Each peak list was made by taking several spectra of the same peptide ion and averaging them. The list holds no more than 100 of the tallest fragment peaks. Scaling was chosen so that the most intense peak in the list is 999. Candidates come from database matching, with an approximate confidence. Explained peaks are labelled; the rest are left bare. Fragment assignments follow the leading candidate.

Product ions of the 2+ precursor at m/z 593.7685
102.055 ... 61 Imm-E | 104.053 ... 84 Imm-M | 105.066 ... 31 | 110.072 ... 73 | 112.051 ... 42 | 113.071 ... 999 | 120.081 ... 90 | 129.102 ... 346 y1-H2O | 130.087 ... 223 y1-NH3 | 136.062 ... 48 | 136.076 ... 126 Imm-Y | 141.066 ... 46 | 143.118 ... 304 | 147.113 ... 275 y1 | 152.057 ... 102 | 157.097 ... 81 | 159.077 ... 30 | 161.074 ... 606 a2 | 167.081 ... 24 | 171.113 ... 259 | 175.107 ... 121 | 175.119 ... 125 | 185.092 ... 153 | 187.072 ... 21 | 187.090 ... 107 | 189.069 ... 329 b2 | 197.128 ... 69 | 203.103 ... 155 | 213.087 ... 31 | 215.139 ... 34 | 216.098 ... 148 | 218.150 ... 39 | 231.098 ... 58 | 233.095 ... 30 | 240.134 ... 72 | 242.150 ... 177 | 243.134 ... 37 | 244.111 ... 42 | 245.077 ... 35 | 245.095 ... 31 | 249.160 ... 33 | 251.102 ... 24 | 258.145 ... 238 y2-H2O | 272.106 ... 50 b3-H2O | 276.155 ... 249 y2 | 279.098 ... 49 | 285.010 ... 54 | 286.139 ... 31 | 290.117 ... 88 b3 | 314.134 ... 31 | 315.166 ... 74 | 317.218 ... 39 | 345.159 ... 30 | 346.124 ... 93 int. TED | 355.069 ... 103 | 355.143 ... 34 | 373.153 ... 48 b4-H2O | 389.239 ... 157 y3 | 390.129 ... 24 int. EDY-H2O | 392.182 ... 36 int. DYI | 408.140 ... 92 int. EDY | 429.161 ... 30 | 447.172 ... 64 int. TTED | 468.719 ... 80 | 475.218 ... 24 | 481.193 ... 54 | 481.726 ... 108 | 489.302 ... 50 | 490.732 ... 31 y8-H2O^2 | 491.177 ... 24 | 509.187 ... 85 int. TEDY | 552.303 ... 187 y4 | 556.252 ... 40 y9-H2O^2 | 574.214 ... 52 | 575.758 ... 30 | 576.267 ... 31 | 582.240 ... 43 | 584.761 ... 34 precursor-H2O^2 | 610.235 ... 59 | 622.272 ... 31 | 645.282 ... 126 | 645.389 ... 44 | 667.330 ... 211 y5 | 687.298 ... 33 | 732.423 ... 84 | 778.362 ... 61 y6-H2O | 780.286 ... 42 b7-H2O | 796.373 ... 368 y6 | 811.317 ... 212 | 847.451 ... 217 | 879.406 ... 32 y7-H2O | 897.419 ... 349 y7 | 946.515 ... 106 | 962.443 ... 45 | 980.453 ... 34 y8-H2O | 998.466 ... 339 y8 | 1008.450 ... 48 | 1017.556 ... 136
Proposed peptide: GMTTEDYIEK
Match confidence: near certain, 99%
Could also be: none
Modifications: none; Elemental formula: C50H79N11O20S; Monoisotopic mass: 1185.5224 Da; Intensity explained: 46%; Bond coverage: 8 of 9

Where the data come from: Species: Escherichia coli. Fragmentation mode: HCD.